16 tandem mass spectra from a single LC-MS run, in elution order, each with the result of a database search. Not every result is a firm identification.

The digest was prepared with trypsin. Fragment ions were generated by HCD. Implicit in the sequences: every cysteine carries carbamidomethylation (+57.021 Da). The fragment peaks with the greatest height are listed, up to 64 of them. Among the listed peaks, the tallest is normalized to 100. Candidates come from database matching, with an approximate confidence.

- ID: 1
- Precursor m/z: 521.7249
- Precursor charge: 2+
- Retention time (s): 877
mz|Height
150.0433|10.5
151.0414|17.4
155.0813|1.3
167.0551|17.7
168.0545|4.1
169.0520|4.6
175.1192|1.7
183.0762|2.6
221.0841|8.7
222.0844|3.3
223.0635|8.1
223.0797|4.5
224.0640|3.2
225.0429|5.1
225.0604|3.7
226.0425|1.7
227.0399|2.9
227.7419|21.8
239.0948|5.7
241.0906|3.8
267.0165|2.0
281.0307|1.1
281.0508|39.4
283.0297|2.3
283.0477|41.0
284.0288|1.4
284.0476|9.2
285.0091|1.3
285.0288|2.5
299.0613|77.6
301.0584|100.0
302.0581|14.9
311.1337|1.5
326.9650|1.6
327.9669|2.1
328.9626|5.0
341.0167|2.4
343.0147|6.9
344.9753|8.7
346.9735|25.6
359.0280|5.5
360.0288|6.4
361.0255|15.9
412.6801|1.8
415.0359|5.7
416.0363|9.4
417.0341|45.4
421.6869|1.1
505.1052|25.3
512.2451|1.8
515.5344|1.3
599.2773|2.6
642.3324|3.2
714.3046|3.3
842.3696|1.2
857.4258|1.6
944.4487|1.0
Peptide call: EAQDSSSYR
P(correct): 0.90
Fragment assignments:
175.1192 → y_1+
183.0762 → b_2-H2O+
311.1337 → b_3-H2O+
412.6801 → y_7-H2O++
421.6869 → y_7++
512.2451 → y_4+
599.2773 → y_5+
714.3046 → y_6+
842.3696 → y_7+

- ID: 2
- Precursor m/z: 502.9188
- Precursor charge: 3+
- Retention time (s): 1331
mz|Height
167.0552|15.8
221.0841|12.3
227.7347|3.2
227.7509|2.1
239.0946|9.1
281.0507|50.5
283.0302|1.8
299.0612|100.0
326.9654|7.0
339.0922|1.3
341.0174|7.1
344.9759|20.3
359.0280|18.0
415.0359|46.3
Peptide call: TPSPPEPEPAGTAQK
P(correct): 0.60
Fragment assignments: -

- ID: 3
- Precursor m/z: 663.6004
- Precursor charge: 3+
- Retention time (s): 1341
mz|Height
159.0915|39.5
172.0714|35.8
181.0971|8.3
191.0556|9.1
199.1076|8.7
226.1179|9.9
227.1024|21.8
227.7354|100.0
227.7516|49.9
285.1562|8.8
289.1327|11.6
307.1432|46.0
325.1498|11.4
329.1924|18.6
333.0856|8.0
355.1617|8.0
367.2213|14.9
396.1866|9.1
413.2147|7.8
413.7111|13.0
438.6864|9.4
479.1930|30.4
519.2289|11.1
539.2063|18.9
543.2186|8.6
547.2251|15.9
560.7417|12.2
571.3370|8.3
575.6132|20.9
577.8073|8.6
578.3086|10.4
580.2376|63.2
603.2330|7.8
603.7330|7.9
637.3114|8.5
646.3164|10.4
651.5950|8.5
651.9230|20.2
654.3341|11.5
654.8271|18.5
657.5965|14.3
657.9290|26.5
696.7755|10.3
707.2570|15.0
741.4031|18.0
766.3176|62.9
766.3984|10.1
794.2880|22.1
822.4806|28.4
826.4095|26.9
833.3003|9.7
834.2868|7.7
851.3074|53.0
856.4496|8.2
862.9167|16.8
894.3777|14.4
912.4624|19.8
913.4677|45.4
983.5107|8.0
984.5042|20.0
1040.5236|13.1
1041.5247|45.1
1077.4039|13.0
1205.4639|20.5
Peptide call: EPNSHCSGPEQWTGDCK
P(correct): 0.90
Fragment assignments:
159.0915 → imm(W)
199.1076 → a_2+
227.1024 → b_2+
289.1327 → y_2-H2O+
307.1432 → y_2+
333.0856 → internal-GDC
355.1617 → internal-PEQ
438.6864 → y_7-H2O++
479.1930 → y_4+
539.2063 → b_10-H2O++
547.2251 → b_5-H2O+
560.7417 → y_9++
580.2376 → y_5+
603.2330 → b_11-H2O++
603.7330 → b_11-NH3++
657.5965 → p-H2O+++
657.9290 → p-NH3+++
707.2570 → b_6-H2O+
766.3176 → y_6+
794.2880 → b_7-H2O+
851.3074 → b_8-H2O+
894.3777 → y_7+
1077.4039 → b_10-H2O+
1205.4639 → b_11-H2O+
Likely interfering peptide: GNLGAGNGNLQGPR, 2+, precursor 662.84. Ions: b_2+ 172.0714, b_3+ 285.1562, y_3+ 329.1924, b_5+ 413.2147, y_7+ 741.4031, y_9+ 912.4624, y_11+ 1040.5236

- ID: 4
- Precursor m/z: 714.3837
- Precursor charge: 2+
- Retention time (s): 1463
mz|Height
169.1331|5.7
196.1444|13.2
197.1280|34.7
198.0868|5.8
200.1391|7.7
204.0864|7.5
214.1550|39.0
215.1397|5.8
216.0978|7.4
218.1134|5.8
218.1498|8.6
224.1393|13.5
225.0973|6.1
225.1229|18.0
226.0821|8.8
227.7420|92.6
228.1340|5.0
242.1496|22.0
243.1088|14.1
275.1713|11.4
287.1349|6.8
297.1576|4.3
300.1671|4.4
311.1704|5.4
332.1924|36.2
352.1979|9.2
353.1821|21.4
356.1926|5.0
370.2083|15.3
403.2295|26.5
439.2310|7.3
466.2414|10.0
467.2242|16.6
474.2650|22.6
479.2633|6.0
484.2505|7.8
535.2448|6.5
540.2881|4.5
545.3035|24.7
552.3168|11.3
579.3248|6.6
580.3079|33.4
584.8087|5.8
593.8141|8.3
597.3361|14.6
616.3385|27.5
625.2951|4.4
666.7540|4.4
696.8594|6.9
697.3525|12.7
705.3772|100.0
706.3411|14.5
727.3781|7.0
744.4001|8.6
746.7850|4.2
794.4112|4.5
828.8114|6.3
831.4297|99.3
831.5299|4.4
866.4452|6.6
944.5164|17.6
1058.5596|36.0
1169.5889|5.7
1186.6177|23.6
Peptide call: QLQNISQAAAAGGAK
P(correct): 0.99
Fragment assignments:
198.0868 → internal-SQ-H2O
200.1391 → y_2-H2O+
214.1550 → a_2+
216.0978 → internal-SQ
218.1498 → y_2+
224.1393 → b_2-H2O+
225.1229 → b_2-NH3+
228.1340 → internal-NI
242.1496 → b_2+
243.1088 → internal-QN
275.1713 → y_3+
287.1349 → internal-SQA
332.1924 → y_4+
352.1979 → b_3-H2O+
353.1821 → b_3-NH3+
356.1926 → internal-LQN
370.2083 → b_3+
403.2295 → y_5+
466.2414 → b_4-H2O+
467.2242 → b_4-NH3+
474.2650 → y_6+
484.2505 → b_4+
545.3035 → y_7+
579.3248 → b_5-H2O+
580.3079 → b_5-NH3+
584.8087 → y_13-H2O++
593.8141 → y_13++
597.3361 → b_5+
616.3385 → y_8+
705.3772 → p-H2O++
727.3781 → y_9-NH3+
744.4001 → y_9+
794.4112 → b_7-H2O+
831.4297 → y_10+
944.5164 → y_11+
1058.5596 → y_12+
1169.5889 → y_13-NH3+
1186.6177 → y_13+

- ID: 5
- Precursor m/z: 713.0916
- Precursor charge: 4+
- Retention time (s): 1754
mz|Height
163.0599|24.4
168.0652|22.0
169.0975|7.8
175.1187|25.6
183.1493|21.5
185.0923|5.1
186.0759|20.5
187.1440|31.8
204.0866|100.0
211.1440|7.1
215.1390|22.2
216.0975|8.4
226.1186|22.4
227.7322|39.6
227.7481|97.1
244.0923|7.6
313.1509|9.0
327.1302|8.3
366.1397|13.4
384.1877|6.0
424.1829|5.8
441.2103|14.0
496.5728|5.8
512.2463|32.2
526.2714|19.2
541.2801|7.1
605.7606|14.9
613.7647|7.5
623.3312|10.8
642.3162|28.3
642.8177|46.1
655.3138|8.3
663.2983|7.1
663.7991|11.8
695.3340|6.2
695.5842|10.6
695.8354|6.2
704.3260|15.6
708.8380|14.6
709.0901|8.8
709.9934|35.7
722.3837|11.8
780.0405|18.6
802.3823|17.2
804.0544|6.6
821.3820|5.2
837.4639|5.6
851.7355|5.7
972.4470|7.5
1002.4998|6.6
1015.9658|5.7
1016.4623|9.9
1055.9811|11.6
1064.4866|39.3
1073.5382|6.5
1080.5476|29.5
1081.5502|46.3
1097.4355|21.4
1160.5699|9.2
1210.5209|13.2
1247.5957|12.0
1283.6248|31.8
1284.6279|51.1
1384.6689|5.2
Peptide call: APQSGAPLPSSTNEQHSSASIFEHVDR
P(correct): 0.99
Fragment assignments:
169.0975 → b_2+
175.1187 → y_1+
216.0975 → internal-SGA
226.1186 → internal-GAP
313.1509 → internal-PQS
384.1877 → b_4+
424.1829 → b_5-NH3+
441.2103 → b_5+
512.2463 → b_6+
526.2714 → y_4+
655.3138 → y_5+
695.3340 → y_26++++
695.5842 → y_26++++ 13C
695.8354 → y_26++++ 13C2
708.8380 → p-NH3++++
709.0901 → p-NH3++++ 13C
709.9934 → y_19+++
722.3837 → b_8+
780.0405 → y_21+++
802.3823 → y_6+
821.3820 → y_14++
851.7355 → y_24+++
972.4470 → y_17++
1002.4998 → y_8+
1015.9658 → y_18++
1016.4623 → y_18++ 13C
1055.9811 → y_19-NH3++
1064.4866 → y_19++
1073.5382 → y_9+
1160.5699 → y_10+
1247.5957 → y_11+
1384.6689 → y_12+

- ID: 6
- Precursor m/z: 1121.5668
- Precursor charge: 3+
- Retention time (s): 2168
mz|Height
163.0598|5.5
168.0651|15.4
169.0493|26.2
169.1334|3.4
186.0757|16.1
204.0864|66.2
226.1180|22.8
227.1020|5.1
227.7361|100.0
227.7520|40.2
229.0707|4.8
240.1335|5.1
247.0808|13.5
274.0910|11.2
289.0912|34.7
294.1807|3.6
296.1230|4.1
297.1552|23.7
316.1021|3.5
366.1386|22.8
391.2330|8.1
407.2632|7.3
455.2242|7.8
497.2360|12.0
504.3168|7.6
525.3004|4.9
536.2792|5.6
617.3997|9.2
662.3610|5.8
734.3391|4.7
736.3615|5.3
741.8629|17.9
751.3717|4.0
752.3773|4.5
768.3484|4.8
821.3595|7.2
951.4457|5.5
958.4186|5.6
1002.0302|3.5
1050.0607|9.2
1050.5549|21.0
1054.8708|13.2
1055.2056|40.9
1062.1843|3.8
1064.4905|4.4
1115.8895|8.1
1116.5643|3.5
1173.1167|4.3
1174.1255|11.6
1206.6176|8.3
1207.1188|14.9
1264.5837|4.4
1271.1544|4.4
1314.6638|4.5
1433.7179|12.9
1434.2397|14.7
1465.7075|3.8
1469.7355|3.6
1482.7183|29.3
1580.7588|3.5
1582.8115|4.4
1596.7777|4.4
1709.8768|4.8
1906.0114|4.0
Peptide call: AEPQAPAASQPSEPPPVLIPSINIHSENTENK
P(correct): 0.90
Fragment assignments:
497.2360 → b_5+
734.3391 → y_6+
736.3615 → b_8+
741.8629 → y_13++
821.3595 → y_7+
951.4457 → b_10+
958.4186 → y_8+
1050.0607 → y_19++
1050.5549 → y_19++ 13C
1054.8708 → y_30+++
1055.2056 → y_30+++ 13C
1115.8895 → p-NH3+++
1206.6176 → y_22++
1207.1188 → y_22++ 13C
1264.5837 → b_13+
1433.7179 → y_27++
1465.7075 → y_13-NH3+
1482.7183 → y_13+

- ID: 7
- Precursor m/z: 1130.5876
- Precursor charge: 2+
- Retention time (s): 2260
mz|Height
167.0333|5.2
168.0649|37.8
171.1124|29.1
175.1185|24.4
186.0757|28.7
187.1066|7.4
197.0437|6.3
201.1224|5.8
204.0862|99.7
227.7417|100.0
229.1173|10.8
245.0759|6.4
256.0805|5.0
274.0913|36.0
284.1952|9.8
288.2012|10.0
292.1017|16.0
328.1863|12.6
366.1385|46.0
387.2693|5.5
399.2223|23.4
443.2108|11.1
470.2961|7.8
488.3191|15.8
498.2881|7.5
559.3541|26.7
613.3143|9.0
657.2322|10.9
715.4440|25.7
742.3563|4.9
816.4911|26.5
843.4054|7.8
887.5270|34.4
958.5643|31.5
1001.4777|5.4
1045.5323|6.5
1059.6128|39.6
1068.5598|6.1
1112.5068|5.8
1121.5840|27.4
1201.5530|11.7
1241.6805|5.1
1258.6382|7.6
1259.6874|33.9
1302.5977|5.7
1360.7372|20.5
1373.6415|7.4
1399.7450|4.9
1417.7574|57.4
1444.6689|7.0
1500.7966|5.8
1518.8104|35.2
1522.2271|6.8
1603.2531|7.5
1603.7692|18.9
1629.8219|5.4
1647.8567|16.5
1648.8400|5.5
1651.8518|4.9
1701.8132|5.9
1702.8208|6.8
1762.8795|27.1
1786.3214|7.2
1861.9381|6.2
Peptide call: AVLDVDETGTEATAATGVATVIR
P(correct): 0.99
Fragment assignments:
171.1124 → b_2+
175.1185 → y_1+
201.1224 → internal-TV
229.1173 → internal-LD
245.0759 → internal-DE
284.1952 → b_3+
288.2012 → y_2+
328.1863 → internal-VLD
387.2693 → y_3+
399.2223 → b_4+
443.2108 → internal-LDVD
470.2961 → a_5+
488.3191 → y_4+
498.2881 → b_5+
559.3541 → y_5+
613.3143 → b_6+
715.4440 → y_7+
742.3563 → b_7+
816.4911 → y_8+
843.4054 → b_8+
887.5270 → y_9+
958.5643 → y_10+
1001.4777 → b_10+
1045.5323 → y_21++
1059.6128 → y_11+
1112.5068 → b_11-H2O+
1121.5840 → p-H2O++
1201.5530 → b_12+
1241.6805 → y_13-H2O+
1259.6874 → y_13+
1302.5977 → b_13+
1360.7372 → y_14+
1373.6415 → b_14+
1399.7450 → y_15-H2O+
1417.7574 → y_15+
1444.6689 → b_15+
1500.7966 → y_16-H2O+
1518.8104 → y_16+
1629.8219 → y_17-H2O+
1647.8567 → y_17+
1701.8132 → b_18+
1702.8208 → b_18+ 13C
1762.8795 → y_18+
1861.9381 → y_19+

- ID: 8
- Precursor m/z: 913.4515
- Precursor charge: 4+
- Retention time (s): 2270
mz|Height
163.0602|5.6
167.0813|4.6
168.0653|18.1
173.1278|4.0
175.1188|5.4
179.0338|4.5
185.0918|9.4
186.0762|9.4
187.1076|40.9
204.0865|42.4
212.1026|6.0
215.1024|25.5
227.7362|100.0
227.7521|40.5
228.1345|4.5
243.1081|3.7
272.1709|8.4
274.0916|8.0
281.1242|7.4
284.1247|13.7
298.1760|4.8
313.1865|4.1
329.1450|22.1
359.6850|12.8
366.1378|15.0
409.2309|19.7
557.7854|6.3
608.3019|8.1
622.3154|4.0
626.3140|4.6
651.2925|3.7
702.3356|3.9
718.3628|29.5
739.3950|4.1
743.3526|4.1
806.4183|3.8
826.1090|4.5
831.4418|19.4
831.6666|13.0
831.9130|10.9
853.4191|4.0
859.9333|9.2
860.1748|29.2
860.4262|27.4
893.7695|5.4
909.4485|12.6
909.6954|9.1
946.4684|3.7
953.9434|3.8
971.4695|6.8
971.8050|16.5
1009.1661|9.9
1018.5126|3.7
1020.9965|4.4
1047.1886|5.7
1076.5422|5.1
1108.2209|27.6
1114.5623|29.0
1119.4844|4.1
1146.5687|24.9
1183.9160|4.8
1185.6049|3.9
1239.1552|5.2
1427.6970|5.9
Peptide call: DVNPSILFSSQQEHQDTLALGGQAPADLPPDHPR
P(correct): 0.90
Fragment assignments:
175.1188 → y_1+
187.1076 → a_2+
215.1024 → b_2+
228.1345 → internal-LGG
243.1081 → internal-GGQ
272.1709 → y_2+
284.1247 → internal-PAD
298.1760 → internal-PSI
329.1450 → b_3+
359.6850 → y_6++
409.2309 → y_3+
557.7854 → y_10++
608.3019 → b_6-H2O+
626.3140 → b_6+
718.3628 → y_6+
739.3950 → b_7+
806.4183 → y_16++
831.4418 → y_7+
946.4684 → y_8+
971.4695 → y_27+++
971.8050 → y_27+++ 13C
1009.1661 → y_28+++
1108.2209 → y_31+++
1114.5623 → y_10+
1185.6049 → y_11+
1427.6970 → y_14+

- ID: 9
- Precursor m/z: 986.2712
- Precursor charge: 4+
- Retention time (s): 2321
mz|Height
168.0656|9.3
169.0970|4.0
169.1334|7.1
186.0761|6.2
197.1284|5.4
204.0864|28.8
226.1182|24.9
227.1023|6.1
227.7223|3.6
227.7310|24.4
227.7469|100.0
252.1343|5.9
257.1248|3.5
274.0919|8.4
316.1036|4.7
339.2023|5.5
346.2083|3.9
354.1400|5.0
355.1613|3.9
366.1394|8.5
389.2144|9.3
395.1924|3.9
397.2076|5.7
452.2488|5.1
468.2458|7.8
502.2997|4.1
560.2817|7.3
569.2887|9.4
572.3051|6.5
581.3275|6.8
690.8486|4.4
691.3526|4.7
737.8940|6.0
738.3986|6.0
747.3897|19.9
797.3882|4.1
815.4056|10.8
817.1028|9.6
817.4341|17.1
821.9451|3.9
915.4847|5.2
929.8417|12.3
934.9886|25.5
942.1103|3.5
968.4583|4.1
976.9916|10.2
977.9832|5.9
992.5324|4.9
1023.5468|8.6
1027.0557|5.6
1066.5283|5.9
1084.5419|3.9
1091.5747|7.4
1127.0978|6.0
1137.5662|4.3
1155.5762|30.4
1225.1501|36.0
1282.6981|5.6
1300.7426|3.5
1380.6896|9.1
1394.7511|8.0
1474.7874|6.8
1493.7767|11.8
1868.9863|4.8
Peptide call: (pyro)-QPTLHGPTPATAPQLPVAEALPEPAPPKEPSGPLPEQAK
P(correct): 0.90
Fragment assignments:
169.0970 → internal-PA
169.1334 → internal-PV-CO
197.1284 → internal-PV
226.1182 → internal-PQ
227.1023 → internal-PE
339.2023 → internal-PQL
346.2083 → y_3+
355.1613 → internal-PEQ
395.1924 → internal-PEPA
397.2076 → internal-PVAE
452.2488 → internal-PPKE
468.2458 → internal-LPEQ
560.2817 → b_5+
569.2887 → b_12-H2O++
572.3051 → y_5+
581.3275 → internal-PVAEAL
690.8486 → b_14++
691.3526 → b_14++ 13C
737.8940 → y_14++
738.3986 → y_14++ 13C
747.3897 → b_15++
797.3882 → b_8-H2O+
815.4056 → b_8+
817.1028 → y_24+++
817.4341 → y_24+++ 13C
821.9451 → y_16++
929.8417 → y_27+++
934.9886 → y_18++
1023.5468 → y_10+
1027.0557 → y_20++
1066.5283 → b_11-H2O+
1084.5419 → b_11+
1091.5747 → y_21++
1127.0978 → y_22++
1137.5662 → b_12-H2O+
1155.5762 → b_12+
1225.1501 → y_24++
1380.6896 → b_14+
1474.7874 → y_14+
1493.7767 → b_15+
1868.9863 → y_18+

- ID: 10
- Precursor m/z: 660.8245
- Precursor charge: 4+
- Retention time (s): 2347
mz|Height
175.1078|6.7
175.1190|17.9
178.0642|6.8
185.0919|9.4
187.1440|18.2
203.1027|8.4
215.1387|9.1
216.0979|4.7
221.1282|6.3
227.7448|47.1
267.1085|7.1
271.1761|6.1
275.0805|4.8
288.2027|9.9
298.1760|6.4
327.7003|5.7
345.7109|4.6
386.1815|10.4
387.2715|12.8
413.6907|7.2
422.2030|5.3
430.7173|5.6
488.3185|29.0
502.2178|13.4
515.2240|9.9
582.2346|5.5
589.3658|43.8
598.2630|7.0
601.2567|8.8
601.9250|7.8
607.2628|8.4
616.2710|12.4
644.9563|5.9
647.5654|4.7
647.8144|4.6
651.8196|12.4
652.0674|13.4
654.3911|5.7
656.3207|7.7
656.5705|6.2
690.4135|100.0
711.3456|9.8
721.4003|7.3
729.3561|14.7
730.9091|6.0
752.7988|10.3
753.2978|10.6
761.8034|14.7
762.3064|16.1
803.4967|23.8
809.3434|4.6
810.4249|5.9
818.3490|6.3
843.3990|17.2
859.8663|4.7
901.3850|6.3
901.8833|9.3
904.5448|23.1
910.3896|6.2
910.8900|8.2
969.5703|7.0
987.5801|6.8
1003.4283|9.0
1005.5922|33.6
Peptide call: TFHETLNCCGSNTLTTLTTTVLR
P(correct): 0.99
Fragment assignments:
175.1078 → internal-TT-CO
175.1190 → y_1+
185.0919 → internal-TT-H2O
187.1440 → internal-TL-CO
203.1027 → internal-TT
215.1387 → internal-TL
216.0979 → internal-NT
221.1282 → a_2+
267.1085 → internal-HE
271.1761 → y_2-NH3+
275.0805 → internal-NC
288.2027 → y_2+
345.7109 → y_6++
386.1815 → b_3+
387.2715 → y_3+
413.6907 → b_7-NH3++
422.2030 → b_7++
488.3185 → y_4+
502.2178 → b_8++
515.2240 → b_4+
582.2346 → b_9++
589.3658 → y_5+
598.2630 → b_5-H2O+
616.2710 → b_5+
656.3207 → p-H2O++++
656.5705 → p-NH3++++
690.4135 → y_6+
711.3456 → b_6-H2O+
729.3561 → b_6+
752.7988 → b_13-H2O++
753.2978 → b_13-NH3++
761.8034 → b_13++
762.3064 → b_13++ 13C
803.4967 → y_7+
809.3434 → b_14-H2O++
810.4249 → y_15-H2O++
818.3490 → b_14++
843.3990 → b_7+
859.8663 → b_15-H2O++
904.5448 → y_8+
910.3896 → b_16-H2O++
910.8900 → b_16-NH3++
987.5801 → y_9-H2O+
1003.4283 → b_8+
1005.5922 → y_9+

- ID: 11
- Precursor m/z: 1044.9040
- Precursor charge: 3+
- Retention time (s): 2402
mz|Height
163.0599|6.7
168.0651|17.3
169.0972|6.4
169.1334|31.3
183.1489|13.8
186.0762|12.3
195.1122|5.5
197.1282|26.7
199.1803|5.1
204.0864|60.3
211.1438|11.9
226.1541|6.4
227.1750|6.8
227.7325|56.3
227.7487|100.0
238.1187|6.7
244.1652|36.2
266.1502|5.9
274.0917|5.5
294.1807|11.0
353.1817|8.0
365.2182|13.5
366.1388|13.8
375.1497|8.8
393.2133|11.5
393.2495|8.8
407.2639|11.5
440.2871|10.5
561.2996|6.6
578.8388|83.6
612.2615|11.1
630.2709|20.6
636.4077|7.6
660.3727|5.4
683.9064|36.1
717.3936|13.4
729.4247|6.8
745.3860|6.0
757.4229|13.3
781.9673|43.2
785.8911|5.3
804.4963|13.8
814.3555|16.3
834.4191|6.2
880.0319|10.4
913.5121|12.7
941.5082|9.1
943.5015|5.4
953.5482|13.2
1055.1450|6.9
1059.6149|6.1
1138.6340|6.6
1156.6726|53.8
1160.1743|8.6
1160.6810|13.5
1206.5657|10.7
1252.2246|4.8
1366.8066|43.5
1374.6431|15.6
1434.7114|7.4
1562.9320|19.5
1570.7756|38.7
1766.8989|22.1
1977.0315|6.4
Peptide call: SADTPSAPSPPPTPAPVPVPLPPSAPAPVPVPK
P(correct): 0.90
Fragment assignments:
169.0972 → internal-AP
169.1334 → internal-PV-CO
183.1489 → internal-PL-CO
195.1122 → internal-PP
197.1282 → internal-PV
211.1438 → internal-PL
226.1541 → y_2-H2O+
244.1652 → y_2+
266.1502 → internal-PAP
294.1807 → internal-PVP
353.1817 → internal-PSAP
365.2182 → internal-PAPV
375.1497 → b_4+
393.2133 → internal-PPPT
393.2495 → internal-PVPV
407.2639 → internal-PVPL
440.2871 → y_4+
561.2996 → internal-PPPTPA
578.8388 → y_12++
612.2615 → b_7-H2O+
630.2709 → b_7+
636.4077 → y_6+
683.9064 → y_14++
781.9673 → y_16++
804.4963 → y_8+
814.3555 → b_9+
880.0319 → y_18++
1059.6149 → y_11+
1156.6726 → y_12+
1160.1743 → y_24++
1160.6810 → y_24++ 13C
1206.5657 → b_13+
1252.2246 → y_26++
1366.8066 → y_14+
1374.6431 → b_15+
1562.9320 → y_16+
1570.7756 → b_17+
1766.8989 → b_19+
1977.0315 → b_21+

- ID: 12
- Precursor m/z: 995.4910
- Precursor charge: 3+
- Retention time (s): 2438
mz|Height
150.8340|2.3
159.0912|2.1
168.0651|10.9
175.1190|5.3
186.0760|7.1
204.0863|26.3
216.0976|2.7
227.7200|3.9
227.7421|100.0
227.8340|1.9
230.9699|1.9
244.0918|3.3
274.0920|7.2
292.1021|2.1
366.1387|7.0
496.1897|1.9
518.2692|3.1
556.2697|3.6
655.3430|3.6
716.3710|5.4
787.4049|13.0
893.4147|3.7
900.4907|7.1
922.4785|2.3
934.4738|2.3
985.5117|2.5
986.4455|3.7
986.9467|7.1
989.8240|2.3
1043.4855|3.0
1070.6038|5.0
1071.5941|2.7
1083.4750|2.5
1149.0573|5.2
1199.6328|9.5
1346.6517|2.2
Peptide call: ALQDQVSSQSADAQEQVEGLLAENNALR
P(correct): 0.90
Fragment assignments:
175.1190 → y_1+
556.2697 → b_5+
655.3430 → b_6+
716.3710 → y_6+
787.4049 → y_7+
900.4907 → y_8+
989.8240 → p-NH3+++
1070.6038 → y_10+
1199.6328 → y_11+

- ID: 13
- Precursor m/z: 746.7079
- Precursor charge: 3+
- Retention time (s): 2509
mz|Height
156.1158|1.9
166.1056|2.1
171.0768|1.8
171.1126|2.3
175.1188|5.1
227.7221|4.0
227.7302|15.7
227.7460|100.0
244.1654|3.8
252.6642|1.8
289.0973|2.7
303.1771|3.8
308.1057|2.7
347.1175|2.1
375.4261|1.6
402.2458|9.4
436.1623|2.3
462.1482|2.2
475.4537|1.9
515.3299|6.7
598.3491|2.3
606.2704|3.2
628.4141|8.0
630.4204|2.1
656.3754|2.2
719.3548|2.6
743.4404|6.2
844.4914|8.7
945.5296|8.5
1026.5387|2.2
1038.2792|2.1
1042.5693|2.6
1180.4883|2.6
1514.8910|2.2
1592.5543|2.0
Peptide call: GIFCQIDSGSDLTTDLIVQR
P(correct): 0.99
Fragment assignments:
171.1126 → b_2+
175.1188 → y_1+
303.1771 → y_2+
347.1175 → internal-DSGS
402.2458 → y_3+
436.1623 → internal-FCQ
515.3299 → y_4+
606.2704 → b_5+
628.4141 → y_5+
719.3548 → b_6+
743.4404 → y_6+
844.4914 → y_7+
945.5296 → y_8+
1180.4883 → b_11+

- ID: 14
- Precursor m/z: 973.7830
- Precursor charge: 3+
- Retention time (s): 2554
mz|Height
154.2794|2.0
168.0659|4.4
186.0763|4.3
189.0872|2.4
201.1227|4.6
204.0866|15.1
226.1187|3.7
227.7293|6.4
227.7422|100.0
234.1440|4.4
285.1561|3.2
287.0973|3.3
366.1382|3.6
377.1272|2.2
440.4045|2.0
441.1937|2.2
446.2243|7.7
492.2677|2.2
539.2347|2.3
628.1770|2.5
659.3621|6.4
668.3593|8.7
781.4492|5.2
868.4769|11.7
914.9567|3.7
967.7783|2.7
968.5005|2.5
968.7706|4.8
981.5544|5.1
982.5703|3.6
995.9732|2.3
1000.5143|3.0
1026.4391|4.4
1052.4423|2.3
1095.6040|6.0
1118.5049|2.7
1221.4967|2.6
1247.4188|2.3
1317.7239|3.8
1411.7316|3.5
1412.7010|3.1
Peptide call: GNDTDSGTGSTVENSSSDLNLSISSFLSK
P(correct): 0.90
Fragment assignments:
234.1440 → y_2+
287.0973 → b_3+
668.3593 → y_6+
781.4492 → y_7+
868.4769 → y_8+
967.7783 → p-H2O+++
981.5544 → y_9+
1095.6040 → y_10+
1221.4967 → b_13+

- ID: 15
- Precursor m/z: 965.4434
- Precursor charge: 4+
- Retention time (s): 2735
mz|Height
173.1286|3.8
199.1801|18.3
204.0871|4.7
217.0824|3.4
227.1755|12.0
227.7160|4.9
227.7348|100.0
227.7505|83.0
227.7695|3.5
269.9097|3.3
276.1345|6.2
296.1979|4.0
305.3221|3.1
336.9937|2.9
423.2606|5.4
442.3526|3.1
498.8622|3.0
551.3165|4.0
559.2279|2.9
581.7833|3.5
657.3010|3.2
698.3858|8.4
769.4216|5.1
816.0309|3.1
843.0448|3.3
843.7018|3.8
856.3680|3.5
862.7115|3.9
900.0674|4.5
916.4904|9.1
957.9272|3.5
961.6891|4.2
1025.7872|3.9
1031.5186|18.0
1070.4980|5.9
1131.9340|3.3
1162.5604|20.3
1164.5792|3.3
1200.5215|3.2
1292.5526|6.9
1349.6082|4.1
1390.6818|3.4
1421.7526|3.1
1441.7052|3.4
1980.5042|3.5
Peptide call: LISLSEQNLVDCSHDQGNQGCNGGLMDFAFQYIK
P(correct): 0.90
Fragment assignments:
199.1801 → a_2+
227.1755 → b_2+
296.1979 → b_3-H2O+
423.2606 → y_3+
551.3165 → y_4+
581.7833 → y_9++
698.3858 → y_5+
769.4216 → y_6+
916.4904 → y_7+
1031.5186 → y_8+
1162.5604 → y_9+
1200.5215 → y_21++
1292.5526 → b_24++
1441.7052 → b_13-H2O+

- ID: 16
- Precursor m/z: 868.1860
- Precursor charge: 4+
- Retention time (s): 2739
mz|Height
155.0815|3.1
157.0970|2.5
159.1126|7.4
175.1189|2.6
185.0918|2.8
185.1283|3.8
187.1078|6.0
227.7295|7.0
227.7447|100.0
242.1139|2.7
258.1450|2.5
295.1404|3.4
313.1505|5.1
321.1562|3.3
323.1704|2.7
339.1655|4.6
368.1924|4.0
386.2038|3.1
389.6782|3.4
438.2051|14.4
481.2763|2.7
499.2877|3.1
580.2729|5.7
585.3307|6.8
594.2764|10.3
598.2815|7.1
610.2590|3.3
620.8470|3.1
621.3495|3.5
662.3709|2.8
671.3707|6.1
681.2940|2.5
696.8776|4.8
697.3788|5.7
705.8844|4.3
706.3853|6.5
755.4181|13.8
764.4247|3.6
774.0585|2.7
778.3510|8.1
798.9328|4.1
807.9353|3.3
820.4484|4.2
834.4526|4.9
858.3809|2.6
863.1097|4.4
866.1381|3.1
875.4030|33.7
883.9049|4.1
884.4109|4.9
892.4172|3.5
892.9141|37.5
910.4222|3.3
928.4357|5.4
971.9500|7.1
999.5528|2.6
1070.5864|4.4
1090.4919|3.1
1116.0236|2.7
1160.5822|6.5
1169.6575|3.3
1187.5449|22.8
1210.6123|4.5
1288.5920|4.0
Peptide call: SVAGALSQTLAAVATSVSAPGPSSATPSQPPATCSSR
P(correct): 0.99
Fragment assignments:
155.0815 → internal-PG
157.0970 → internal-PS-CO
159.1126 → a_2+
175.1189 → y_1+
185.0918 → internal-PS
185.1283 → internal-AL
187.1078 → b_2+
242.1139 → internal-GPS
258.1450 → b_3+
295.1404 → internal-PSQ-H2O
313.1505 → internal-PSQ
323.1704 → internal-QPP
339.1655 → internal-PGPS
368.1924 → b_5-H2O+
386.2038 → b_5+
389.6782 → y_7++
438.2051 → y_8++
481.2763 → b_6-H2O+
499.2877 → b_6+
594.2764 → y_11++
610.2590 → y_5+
681.2940 → y_6+
778.3510 → y_7+
858.3809 → y_8-NH3+
875.4030 → y_8+
883.9049 → y_18-H2O++
884.4109 → y_18-H2O++ 13C
892.9141 → y_18++
928.4357 → y_19++
971.9500 → y_20++
999.5528 → b_11+
1070.5864 → b_12+
1090.4919 → y_10+
1169.6575 → b_13+
1187.5449 → y_11+
1288.5920 → y_12+